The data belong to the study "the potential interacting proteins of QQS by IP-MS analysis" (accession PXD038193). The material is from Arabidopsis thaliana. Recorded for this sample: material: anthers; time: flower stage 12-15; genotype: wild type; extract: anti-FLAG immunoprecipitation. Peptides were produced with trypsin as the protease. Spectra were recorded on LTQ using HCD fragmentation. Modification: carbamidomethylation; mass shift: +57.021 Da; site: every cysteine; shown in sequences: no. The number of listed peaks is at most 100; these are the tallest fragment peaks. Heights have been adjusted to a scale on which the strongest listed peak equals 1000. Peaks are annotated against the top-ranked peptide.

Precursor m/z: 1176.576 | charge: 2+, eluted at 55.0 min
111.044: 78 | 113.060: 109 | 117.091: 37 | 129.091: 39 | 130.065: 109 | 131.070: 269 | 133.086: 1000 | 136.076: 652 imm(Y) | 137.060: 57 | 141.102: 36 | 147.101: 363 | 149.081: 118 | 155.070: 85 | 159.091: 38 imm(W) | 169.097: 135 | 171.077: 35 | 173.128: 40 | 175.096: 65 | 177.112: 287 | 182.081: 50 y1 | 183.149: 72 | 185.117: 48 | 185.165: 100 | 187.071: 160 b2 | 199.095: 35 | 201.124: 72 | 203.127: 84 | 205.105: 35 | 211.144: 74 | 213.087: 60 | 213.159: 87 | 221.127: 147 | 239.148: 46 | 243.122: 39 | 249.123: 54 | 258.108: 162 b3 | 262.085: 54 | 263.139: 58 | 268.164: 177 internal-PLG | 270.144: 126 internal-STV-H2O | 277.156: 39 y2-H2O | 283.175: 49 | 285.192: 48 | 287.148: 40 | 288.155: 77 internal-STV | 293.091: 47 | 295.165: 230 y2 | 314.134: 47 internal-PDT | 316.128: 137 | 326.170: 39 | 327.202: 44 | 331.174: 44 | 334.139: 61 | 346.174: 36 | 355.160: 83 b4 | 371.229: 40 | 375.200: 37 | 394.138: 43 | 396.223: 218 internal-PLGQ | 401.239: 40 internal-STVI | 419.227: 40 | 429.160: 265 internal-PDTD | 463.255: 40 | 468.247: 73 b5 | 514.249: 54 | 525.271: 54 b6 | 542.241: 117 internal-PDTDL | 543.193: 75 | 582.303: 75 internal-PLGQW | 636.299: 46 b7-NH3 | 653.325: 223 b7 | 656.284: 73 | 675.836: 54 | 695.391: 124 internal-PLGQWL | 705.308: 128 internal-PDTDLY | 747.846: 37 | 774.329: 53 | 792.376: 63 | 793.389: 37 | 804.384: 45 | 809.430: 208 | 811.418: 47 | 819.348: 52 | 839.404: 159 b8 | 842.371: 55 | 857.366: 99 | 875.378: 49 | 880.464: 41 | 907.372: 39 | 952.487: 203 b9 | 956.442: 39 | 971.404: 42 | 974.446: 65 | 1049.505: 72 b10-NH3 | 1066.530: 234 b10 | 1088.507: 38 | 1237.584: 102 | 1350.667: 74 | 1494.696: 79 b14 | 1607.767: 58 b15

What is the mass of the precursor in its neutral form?
Applying (m/z − 1.00728) × 2 yields 2351.137 Da.

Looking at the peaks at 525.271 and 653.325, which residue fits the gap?
Gap: 128.054 | Match: glutamine (Q) | Residue mass: 128.059

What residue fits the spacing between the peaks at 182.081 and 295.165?
Peak-to-peak difference 113.084; matches leucine or isoleucine (L/I), residue mass 113.084.

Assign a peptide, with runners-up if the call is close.
* DAAPLGQWLNPDTDLYSTVIY | near certain

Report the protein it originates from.
F28J7.36 protein (F28J7.36, Q9SGI2), residues 245 to 265; number of other genes with the same peptide: 2.

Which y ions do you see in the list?
y1 and y2.